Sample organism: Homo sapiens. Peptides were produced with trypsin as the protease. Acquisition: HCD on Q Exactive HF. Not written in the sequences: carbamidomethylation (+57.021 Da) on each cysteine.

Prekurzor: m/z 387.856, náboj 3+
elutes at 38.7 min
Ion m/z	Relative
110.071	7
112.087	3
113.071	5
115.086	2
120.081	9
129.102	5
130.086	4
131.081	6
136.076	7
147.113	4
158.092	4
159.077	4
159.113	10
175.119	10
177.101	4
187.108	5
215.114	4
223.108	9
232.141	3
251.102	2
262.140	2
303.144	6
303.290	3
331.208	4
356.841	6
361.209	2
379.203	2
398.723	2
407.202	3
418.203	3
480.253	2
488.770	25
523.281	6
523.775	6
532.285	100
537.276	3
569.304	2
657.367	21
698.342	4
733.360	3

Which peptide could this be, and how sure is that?
GTTGFEAHVDK [0.99]

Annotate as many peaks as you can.
mz,ion
147.11,y1
262.14,y2
361.21,y3
569.30,y5
698.34,y6
159.08,b2
129.10,y1-H2O
130.09,y1-NH3
480.25,y4-H2O
131.08,a2
110.07,imm(H)
120.08,imm(F)